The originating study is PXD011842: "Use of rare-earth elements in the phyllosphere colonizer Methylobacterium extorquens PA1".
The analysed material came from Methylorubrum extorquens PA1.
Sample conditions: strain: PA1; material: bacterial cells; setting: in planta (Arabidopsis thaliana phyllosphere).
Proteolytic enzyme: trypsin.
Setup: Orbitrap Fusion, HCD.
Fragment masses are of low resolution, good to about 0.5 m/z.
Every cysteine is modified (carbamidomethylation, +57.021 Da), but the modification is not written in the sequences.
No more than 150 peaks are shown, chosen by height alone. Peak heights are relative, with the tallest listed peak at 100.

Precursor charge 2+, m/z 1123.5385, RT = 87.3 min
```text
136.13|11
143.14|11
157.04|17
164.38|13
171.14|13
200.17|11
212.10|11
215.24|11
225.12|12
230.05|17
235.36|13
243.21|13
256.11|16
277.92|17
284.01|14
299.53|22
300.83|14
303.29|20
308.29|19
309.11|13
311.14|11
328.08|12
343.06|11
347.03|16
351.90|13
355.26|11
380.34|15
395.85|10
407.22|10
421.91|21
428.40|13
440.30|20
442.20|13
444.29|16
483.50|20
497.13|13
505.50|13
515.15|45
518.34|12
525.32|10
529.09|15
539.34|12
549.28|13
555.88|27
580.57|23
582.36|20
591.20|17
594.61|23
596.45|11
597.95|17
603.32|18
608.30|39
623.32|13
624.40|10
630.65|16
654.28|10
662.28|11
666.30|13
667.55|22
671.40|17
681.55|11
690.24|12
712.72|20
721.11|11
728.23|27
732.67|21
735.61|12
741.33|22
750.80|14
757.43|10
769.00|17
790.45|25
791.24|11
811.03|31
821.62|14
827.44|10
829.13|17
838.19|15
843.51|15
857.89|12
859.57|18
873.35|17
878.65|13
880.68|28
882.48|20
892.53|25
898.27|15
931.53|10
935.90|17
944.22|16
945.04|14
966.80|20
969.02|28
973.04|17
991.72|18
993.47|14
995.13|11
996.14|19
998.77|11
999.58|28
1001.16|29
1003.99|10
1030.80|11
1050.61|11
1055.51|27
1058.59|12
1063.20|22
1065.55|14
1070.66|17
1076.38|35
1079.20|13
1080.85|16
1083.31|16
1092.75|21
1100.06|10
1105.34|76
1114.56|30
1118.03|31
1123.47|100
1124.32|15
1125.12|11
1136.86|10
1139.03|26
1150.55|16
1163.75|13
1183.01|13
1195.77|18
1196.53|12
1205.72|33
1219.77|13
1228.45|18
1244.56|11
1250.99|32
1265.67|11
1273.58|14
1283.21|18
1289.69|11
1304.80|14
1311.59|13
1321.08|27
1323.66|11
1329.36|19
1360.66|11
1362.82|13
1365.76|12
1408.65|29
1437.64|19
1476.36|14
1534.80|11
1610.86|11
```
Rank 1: LAAVQNDPNAMASLGLMAMDGR
Match confidence: very likely
Alternative assignments: none close
Elemental formula: C92H156N28O31S3; Precursor error: -1.3 ppm; Matched intensity: 7%; Neutral mass: 2245.062 Da
Interpreted peaks: [(157.04, "a2 or y1-18"), (256.11, "b3"), (347.03, "y3"), (355.26, "b4"), (549.28, "y5"), (662.28, "y6-18 or y13^2"), (996.14, "y19^2"), (1050.61, "y10"), (1114.56, "prec-18^2"), (1265.67, "b13-18"), (1323.66, "y13"), (1437.64, "y14"), (1534.80, "y15")]